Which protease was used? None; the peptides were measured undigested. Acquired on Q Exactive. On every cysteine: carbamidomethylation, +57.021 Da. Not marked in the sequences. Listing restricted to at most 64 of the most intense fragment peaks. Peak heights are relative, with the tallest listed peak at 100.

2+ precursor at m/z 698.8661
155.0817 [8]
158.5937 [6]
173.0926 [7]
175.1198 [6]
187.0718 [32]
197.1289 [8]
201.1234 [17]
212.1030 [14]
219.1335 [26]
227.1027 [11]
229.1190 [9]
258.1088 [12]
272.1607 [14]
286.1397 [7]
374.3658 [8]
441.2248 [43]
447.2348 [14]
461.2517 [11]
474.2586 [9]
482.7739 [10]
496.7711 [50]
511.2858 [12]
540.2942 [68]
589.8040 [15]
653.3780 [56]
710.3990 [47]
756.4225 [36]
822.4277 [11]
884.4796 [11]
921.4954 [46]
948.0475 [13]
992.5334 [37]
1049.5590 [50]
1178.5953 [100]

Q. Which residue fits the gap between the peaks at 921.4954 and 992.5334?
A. The residue mass of alanine (A) is 71.0371, which matches the gap of 71.0380.

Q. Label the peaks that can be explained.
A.
ion	m/z
y2 +VT	219.1335
b4	441.2248
b5 +V	540.2942
b6 +L	653.3780
b7 +G	710.3990
b9 +PN	921.4954
b9++	461.2517
b10 +A	992.5334
b10++	496.7711
b11 +G	1049.5590
b12 +E	1178.5953
b12++	589.8040
y2-H2O	201.1234
internal GP	155.0817
internal GE	187.0718
internal PN	212.1030
internal EV	229.1190
internal AGE	258.1088
internal GEV	286.1397

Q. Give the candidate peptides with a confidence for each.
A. VGFHVLGPNAGEVT
Confidence: 99%

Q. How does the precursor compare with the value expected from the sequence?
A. The mass error is +2.1 ppm, as the calculated m/z is 698.8646.

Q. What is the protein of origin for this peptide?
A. Thioredoxin reductase 1, cytoplasmic (Txnrd1, Q9JMH6, Mus musculus), residues 550 to 563.

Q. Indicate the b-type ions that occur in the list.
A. b4, b5, b6, b7, b9, b10, b11 and b12.

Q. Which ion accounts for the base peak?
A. The ion at m/z 1178.5953 is b12, corresponding to the first 12 residues (VGFHVLGPNAGE), charge 1+.